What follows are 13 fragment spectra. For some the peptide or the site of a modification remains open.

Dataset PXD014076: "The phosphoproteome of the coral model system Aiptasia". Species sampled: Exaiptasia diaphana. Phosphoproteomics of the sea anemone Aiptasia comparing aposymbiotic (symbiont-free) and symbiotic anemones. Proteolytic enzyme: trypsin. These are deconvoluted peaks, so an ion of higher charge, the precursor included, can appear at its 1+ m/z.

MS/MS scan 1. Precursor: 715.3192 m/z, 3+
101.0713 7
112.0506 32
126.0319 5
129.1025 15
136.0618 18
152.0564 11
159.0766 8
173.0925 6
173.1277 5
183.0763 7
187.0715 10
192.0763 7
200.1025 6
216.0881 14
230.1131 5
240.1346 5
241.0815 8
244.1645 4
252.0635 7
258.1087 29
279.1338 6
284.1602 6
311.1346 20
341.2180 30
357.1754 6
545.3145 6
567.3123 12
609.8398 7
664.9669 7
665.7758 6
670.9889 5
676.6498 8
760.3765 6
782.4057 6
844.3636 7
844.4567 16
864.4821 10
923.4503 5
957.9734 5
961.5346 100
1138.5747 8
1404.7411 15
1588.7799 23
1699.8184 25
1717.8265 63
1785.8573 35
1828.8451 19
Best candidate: EAQES(+79.97)DGEEKPPSLPEPPK
Certainty: very high
Fragment ions:
961.53	y9
1717.83	y16-98
341.22	y3
258.11	internal-QE
1588.78	y15-98
311.13	b3-18
1404.74	y13
129.10	y1-18
567.31	y5
864.48	y8
187.07	internal-GE
159.08	internal-GE-28
101.07	imm(Q)
183.08	b2-18
609.84	y11^2
284.16	y5^2
173.09	a2
545.31	y10^2
200.10	internal-AQ
923.45	y17-98^2
230.11	internal-QE-28
244.16	y2

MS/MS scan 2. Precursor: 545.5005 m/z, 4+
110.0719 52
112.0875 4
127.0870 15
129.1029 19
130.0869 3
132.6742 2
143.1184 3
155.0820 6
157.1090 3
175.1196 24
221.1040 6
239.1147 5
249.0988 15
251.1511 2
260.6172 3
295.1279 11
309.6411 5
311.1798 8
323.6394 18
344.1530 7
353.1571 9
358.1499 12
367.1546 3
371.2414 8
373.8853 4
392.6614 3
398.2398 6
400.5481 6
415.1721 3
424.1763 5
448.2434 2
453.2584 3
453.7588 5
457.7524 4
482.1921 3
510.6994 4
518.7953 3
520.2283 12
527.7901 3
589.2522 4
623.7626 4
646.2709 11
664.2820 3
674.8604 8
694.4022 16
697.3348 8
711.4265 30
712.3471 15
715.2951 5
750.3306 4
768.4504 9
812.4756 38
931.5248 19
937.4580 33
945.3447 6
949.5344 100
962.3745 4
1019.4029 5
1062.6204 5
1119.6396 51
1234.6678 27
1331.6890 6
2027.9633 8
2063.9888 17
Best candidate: (-17.03)-QHRDS(+79.97)GSNDGLHTPSRPVR
Certainty: high
Could also be: (-17.03)-QHRDSGS(+79.97)NDGLHTPSRPVR, very low
Fragment ions for the first candidate:
949.53	y8
110.07	imm(H)
1119.64	y10
812.48	y7
711.43	y6
1234.67	y11
175.12	y1
931.52	y8-18
323.64	b6-98^2
694.40	y6-17
249.10	b2
520.23	b4
295.13	b5-98^2
646.27	b6-98
674.86	y12^2
371.24	y3
1331.69	y12-17
221.10	a2
1062.62	y9
239.11	internal-HT
1019.40	b10-98
424.18	b8-98^2
112.09	imm(R-17)
373.89	y10^3
962.37	b9-98
589.25	b5-98
367.15	b7-98^2
157.11	y1-18
260.62	b4^2
251.15	internal-LH

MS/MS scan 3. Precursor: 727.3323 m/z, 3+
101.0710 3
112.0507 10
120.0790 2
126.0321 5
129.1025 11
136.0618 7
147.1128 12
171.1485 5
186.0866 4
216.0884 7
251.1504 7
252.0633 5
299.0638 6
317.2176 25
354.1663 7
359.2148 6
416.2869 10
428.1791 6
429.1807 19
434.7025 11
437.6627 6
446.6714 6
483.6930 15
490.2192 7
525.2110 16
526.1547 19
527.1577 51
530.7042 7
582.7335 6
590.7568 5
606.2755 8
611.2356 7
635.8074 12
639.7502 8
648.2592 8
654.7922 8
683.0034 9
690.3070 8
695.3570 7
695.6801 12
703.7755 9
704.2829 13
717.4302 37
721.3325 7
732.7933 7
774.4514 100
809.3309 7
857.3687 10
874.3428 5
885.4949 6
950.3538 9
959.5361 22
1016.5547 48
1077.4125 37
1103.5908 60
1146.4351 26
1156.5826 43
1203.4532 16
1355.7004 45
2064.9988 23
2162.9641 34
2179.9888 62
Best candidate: (+42.01)-S(+79.97)HRNSTSGQSGGQGPGFVGIK
Certainty: low
Could also be: (+42.01)-SHRNS(+79.97)TSGQSGGQGPGFVGIK, low; (+42.01)-SHRNST(+79.97)SGQSGGQGPGFVGIK, very low
Fragment ions for the first candidate:
774.45	y8
2179.99	precursor
1103.59	y12
1016.55	y11
1077.41	b9
717.43	y7
1146.44	b10-18
317.22	y3
959.54	y10
1203.45	b11-18
704.28	b13^2 isotope
147.11	y1
129.10	y1-18
416.29	y4
703.78	b13^2
654.79	b13-98^2
606.28	b5-98
639.75	b12^2
354.17	b6-98^2
490.22	b9-98^2
809.33	b16^2
611.24	b11^2
721.33	precursor-18^3
530.70	b9-17^2
582.73	b10^2
885.49	y9-17
359.21	y7^2
437.66	b7-18^2
446.67	b7^2
874.34	b17-17^2
590.76	b12-98^2
186.09	internal-GQ
101.07	imm(Q)
120.08	imm(F)

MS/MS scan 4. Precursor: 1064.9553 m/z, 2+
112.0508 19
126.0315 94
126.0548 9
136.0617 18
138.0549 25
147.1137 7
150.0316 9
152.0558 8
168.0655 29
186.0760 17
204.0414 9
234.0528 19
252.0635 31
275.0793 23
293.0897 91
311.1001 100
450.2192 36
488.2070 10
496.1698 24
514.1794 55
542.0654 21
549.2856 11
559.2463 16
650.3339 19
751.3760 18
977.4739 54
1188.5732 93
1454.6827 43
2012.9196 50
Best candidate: STGNQAS(+79.97)SQPNPETTVSTDK
Certainty: low
Could also be: STGNQASS(+79.97)QPNPETTVSTDK, very low
Fragment ions for the first candidate:
1188.57	y11
977.47	y9
450.22	y4
650.33	y6
751.38	y7
559.25	b6
549.29	y5
488.21	b5
147.11	y1

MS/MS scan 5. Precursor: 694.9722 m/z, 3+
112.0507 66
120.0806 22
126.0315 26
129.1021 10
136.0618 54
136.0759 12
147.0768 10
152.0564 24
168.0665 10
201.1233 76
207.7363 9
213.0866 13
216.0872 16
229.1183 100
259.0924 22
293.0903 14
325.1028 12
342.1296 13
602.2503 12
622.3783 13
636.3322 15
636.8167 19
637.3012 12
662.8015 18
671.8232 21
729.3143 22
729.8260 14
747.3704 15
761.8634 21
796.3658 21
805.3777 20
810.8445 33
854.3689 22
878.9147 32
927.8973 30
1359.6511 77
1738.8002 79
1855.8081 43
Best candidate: VEFSYSS(+79.97)TDDAVDKGQVR
Certainty: low
Could also be: VEFSYSST(+79.97)DDAVDKGQVR, low
Fragment ions for the first candidate:
229.12	b2
1359.65	y13-98
201.12	a2
810.84	y14^2
878.91	y16-98^2
927.90	y16^2
854.37	y15^2
729.31	y13^2
120.08	imm(F)
761.86	y14-98^2
805.38	y15-98^2
636.82	y12-98^2
136.08	imm(Y)

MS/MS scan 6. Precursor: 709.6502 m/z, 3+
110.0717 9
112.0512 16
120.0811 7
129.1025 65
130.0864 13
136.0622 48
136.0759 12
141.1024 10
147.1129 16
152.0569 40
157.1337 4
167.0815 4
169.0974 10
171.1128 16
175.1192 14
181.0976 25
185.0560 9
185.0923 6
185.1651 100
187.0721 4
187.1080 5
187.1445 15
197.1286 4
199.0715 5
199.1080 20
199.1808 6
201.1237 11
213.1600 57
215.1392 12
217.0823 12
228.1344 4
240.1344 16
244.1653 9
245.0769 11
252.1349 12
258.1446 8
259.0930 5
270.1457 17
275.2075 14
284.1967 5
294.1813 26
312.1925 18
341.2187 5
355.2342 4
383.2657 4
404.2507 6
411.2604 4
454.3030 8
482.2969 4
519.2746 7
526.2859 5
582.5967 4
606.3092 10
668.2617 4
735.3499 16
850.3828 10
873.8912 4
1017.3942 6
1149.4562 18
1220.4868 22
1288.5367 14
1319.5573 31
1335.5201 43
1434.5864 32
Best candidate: IVAPTLVDADS(+79.97)DDESDEKK
Certainty: very high
Fragment ions:
185.17	a2
129.10	y1-18
213.16	b2
1335.52	y12-98
1434.59	y13-98
294.18	internal-PTL-18
1220.49	y11-98
312.19	internal-PTL
1149.46	y10-98
270.15	internal-APT
735.35	y6
147.11	y1
275.21	y2
130.09	y1-17
252.13	internal-APT-18
606.31	y5
850.38	y7
454.30	a5
519.27	y4
404.25	y3
284.20	b3
526.29	internal-PTLVD
668.26	y12-98^2
482.30	b5
411.26	internal-PTLV

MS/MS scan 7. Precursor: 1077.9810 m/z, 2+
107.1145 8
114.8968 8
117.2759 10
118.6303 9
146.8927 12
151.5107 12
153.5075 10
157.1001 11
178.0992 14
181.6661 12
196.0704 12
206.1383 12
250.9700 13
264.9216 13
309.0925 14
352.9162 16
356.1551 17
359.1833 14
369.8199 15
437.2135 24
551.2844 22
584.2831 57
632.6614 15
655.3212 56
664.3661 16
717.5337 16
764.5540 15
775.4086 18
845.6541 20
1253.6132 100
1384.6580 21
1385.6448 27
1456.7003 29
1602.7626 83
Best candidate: ATS(+79.97)NVFAMFDQAQIQEFK
Certainty: low
Could also be: AT(+79.97)SNVFAMFDQAQIQEFK, very low
Fragment ions for the first candidate:
1253.61	y10
1602.76	y13
551.28	y4
1384.66	y11
356.16	b4-98
664.37	y5

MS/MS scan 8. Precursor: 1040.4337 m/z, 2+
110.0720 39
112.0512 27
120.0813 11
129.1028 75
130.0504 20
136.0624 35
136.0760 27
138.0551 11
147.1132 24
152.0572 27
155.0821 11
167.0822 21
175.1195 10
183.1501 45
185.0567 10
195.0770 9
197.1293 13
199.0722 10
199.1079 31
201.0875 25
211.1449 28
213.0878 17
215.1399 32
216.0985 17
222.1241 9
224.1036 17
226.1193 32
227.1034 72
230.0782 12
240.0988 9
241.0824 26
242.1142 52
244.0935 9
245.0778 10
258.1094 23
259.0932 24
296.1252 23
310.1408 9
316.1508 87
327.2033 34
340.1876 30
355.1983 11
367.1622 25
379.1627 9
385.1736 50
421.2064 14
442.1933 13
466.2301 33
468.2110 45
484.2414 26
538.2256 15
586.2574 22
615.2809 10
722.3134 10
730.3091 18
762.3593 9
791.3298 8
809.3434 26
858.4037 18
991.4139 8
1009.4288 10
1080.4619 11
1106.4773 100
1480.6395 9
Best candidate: SGPLEMDKPPGDGNTTS(+79.97)PEA
Certainty: moderate
Could also be: SGPLEMDKPPGDGNT(+79.97)TSPEA, very low
Fragment ions for the first candidate:
316.15	y3
242.11	b3
385.17	y4-98
327.20	a4
466.23	b5-18
340.19	internal-PLE
484.24	b5
367.16	internal-PPGD
201.09	y2-18
586.26	internal-PLEMD
858.40	b8
730.31	b7
224.10	b3-18
538.23	internal-PPGDGN
230.08	internal-GDG
355.20	b4
615.28	b6

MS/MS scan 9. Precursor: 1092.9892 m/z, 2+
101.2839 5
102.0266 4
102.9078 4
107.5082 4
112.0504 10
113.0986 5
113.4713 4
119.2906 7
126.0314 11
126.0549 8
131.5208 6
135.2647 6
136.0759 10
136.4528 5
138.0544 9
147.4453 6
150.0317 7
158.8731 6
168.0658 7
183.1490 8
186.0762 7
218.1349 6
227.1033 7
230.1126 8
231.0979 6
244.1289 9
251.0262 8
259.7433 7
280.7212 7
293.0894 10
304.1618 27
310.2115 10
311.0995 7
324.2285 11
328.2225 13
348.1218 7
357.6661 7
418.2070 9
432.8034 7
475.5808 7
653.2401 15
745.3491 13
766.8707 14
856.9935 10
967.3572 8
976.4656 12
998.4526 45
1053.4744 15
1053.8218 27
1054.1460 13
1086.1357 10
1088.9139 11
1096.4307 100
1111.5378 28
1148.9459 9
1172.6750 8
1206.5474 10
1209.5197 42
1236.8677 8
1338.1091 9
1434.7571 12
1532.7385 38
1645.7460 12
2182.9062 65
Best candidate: DSYSEAPLILPSS(+79.97)PTEDAGR
Certainty: moderate
Could also be: DSYSEAPLILPS(+79.97)SPTEDAGR, very low
Fragment ions for the first candidate:
1096.43	y10
998.45	y10-98
1209.52	y11
1532.74	y14
1111.54	y11-98
653.24	b6
766.87	y14^2
745.35	y7
976.47	b9
1434.76	y14-98
324.23	internal-PLI
136.08	imm(Y)
418.21	y4
348.12	b3-18
231.10	internal-TE

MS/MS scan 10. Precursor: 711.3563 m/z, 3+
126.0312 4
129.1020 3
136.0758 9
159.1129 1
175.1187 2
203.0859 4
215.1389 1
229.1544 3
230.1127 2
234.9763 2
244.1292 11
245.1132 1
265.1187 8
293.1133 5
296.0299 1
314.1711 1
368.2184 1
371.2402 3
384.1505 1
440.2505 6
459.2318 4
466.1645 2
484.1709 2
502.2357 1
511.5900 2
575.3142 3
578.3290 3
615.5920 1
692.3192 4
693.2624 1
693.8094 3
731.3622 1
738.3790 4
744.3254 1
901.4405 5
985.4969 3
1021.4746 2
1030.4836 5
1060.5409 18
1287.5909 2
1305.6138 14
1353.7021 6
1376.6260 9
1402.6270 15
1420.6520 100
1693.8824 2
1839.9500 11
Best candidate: YEEQTKPLIEYYSNLNK
Certainty: high
Fragment ions:
244.13	y2-17
1839.95	y15
136.08	imm(Y)
265.12	a2
1353.70	y11
901.44	y7
293.11	b2
1030.48	y8
738.38	y6
129.10	y1-18
575.31	y5
1693.88	y14-17

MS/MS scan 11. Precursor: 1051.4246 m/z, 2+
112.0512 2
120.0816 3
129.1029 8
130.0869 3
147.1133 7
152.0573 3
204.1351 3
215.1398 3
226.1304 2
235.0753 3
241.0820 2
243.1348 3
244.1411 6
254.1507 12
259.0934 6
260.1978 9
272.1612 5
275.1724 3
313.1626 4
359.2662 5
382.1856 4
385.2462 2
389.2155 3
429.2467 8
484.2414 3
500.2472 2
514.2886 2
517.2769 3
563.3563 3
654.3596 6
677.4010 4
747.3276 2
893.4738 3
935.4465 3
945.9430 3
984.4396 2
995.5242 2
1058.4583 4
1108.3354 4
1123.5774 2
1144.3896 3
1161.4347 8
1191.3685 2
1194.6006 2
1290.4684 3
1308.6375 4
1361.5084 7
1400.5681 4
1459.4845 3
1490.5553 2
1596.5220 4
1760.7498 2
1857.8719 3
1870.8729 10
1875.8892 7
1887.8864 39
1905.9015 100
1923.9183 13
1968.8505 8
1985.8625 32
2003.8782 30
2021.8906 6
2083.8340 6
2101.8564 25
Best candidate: RSS(+79.97)S(+79.97)SENAETSENGFVLK
Certainty: very low
Could also be: RSS(+79.97)SS(+79.97)ENAETSENGFVLK, very low; RSSS(+79.97)S(+79.97)ENAETSENGFVLK, very low; RS(+79.97)SS(+79.97)SENAETSENGFVLK, very low
Fragment ions for the first candidate:
2101.86	precursor
260.20	y2
129.10	y1-18
147.11	y1
244.14	b2
359.27	y3
677.40	y6
1308.64	y12
1596.52	b14
313.16	b3-98
1108.34	b9
130.09	y1-17
893.47	y8
563.36	y5
120.08	imm(F)
226.13	b2-18
1191.37	b10-18
1760.75	y16-98
1194.60	y11

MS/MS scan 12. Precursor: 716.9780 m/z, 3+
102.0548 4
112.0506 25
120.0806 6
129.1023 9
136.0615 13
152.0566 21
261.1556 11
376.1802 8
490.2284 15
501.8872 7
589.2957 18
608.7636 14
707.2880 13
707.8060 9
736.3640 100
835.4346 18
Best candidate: SGSRLS(+79.97)NESSDNVFVNDNK
Certainty: very low
Could also be: SGSRLSNES(+79.97)SDNVFVNDNK, very low; SGS(+79.97)RLSNESSDNVFVNDNK, very low; SGSRLSNESS(+79.97)DNVFVNDNK, very low
Fragment ions for the first candidate:
736.36	y6
589.30	y5
835.43	y7
490.23	y4
608.76	b12-98^2
707.29	b13^2
261.16	y2
129.10	y1-18
376.18	y3
120.08	imm(F)
102.05	imm(E)

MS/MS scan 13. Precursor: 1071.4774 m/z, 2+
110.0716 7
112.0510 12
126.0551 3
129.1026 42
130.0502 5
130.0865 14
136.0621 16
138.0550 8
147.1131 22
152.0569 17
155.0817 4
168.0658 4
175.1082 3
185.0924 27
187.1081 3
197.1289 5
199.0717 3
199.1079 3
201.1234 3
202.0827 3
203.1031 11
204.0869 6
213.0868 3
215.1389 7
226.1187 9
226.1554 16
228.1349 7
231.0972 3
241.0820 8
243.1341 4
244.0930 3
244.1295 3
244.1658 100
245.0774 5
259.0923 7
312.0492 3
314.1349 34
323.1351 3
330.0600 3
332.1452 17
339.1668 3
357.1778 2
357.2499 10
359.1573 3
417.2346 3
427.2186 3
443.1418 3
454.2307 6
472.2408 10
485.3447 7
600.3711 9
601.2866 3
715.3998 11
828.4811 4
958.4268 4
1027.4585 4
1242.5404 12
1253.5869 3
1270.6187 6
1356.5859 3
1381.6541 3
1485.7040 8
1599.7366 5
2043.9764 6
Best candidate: TTELNSQS(+79.97)DEEIDDKIPK
Certainty: high
Could also be: TTELNS(+79.97)QSDEEIDDKIPK, very low
Fragment ions for the first candidate:
244.17	y2
129.10	y1-18
314.13	b3-18
185.09	b2-18
147.11	y1
332.15	b3
226.16	y2-18
130.09	y1-17
715.40	y6
203.10	b2
357.25	y3
472.24	internal-IDDK
600.37	y5
241.08	internal-EE-18
1485.70	y13-98
259.09	internal-EE
485.34	y4
228.13	internal-LN
215.14	internal-EL-28
1270.62	y11-98
245.08	internal-DE
1599.74	y14-98
243.13	internal-EL
828.48	y7
244.13	internal-DK
213.09	internal-TE-18
231.10	internal-TE
339.17	internal-ELN-18
427.22	b4-18
202.08	internal-NS
359.16	internal-DDK
175.11	a2
357.18	internal-ELN